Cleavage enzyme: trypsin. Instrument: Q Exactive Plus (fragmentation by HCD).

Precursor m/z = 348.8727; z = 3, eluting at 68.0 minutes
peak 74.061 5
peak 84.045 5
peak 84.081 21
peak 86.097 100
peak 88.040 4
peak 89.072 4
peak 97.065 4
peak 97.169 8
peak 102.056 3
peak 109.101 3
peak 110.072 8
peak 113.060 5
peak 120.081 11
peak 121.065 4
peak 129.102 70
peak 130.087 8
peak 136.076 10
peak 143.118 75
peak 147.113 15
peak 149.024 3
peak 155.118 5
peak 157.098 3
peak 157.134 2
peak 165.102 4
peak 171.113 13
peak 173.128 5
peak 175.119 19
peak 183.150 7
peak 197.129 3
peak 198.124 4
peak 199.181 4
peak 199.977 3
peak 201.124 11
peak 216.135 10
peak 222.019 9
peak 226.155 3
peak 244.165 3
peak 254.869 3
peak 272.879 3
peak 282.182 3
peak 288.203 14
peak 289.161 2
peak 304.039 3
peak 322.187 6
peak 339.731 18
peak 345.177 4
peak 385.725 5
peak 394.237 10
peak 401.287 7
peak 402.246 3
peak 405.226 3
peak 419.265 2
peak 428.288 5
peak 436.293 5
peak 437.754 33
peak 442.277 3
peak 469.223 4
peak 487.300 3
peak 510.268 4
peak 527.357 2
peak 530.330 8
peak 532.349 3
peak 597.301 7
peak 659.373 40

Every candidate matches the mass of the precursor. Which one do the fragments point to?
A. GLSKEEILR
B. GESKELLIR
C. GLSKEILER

Answer: A
b and y ions that find a matching peak: 8 for A, 3 for B and 6 for C.

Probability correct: 0.99
Fragment matches:
| m/z | ion |
|---|---|
| 84.05 | immonium E-H2O |
| 84.08 | immonium K-NH3 |
| 86.10 | immonium L/I |
| 102.06 | immonium E |
| 143.12 | a2 |
| 171.11 | b2 |
| 173.13 | int LS-CO |
| 175.12 | y1 |
| 198.12 | int SK-H2O |
| 201.12 | int LS |
| 216.14 | int SK |
| 288.20 | y2 |
| 345.18 | int SKE |
| 385.73 | y6-NH3²⁺ |
| 394.24 | y6²⁺ |
| 401.29 | y3 |
| 437.75 | y7²⁺ |
| 530.33 | y4 |
| 659.37 | y5 |